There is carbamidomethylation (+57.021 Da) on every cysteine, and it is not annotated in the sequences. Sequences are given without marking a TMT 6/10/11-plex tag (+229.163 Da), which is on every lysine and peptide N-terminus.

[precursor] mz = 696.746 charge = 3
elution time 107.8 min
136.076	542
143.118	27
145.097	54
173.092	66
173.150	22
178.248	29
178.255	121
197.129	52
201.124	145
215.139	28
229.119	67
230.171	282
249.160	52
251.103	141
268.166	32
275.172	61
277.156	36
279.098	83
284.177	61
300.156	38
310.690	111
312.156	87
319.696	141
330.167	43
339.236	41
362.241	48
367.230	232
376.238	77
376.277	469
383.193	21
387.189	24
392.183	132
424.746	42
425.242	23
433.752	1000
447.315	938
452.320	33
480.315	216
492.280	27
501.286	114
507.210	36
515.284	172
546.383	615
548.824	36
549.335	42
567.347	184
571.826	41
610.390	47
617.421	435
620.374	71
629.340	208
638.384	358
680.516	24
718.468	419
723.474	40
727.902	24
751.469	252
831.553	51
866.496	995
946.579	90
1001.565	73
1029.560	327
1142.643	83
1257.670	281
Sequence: HLSALDYLDITAVAK
Conf.: firm, 99%
Modifications: only the fixed ones | Matched intensity: 95% | Bond coverage: 14 of 14 | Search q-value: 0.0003 | Precursor neutral mass: 2087.216 Da | Termini: one end was not made by the enzyme | Order not fixed by the main ion series: none
Annotation:
433.75	b(6)++
866.50	b(6)
447.32	y(2)
546.38	y(3)
136.08	immonium Y
376.28	y(1)
617.42	y(4)
718.47	y(5)
638.38	b(4)
1029.56	b(7)
230.17	intact tag
1257.67	b(9)
751.47	b(5)
367.23	b(1)
480.32	b(2)
629.34	b(9)++
567.35	b(3)
515.28	b(7)++
201.12	int. LS
319.70	b(4)++
251.10	int. DY-CO
392.18	int. LDY
310.69	b(4)-H2O++
946.58	y(7)
312.16	int. DIT-H2O
1142.64	b(8)
279.10	int. DY
376.24	b(5)++
1001.57	a(7)
620.37	b(4)-H2O
229.12	int. LD
173.09	int. TA
284.18	b(3)++
275.17	b(3)-H2O++
145.10	int. TA-CO
197.13	int. IT-H2O
249.16	int. YL-CO
831.55	y(6)
610.39	a(4)
330.17	int. DIT
549.34	b(3)-H2O
424.75	b(6)-H2O++
339.24	a(1)
571.83	b(8)++
723.47	a(5)
300.16	int. ALD
507.21	int. DYLD
277.16	int. YL
452.32	a(2)
215.14	int. IT
387.19	int. SALD

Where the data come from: Organism(s): Desulfitobacterium hafniense DCB-2. The digest was prepared with trypsin. These are HCD spectra acquired on Orbitrap Fusion Lumos.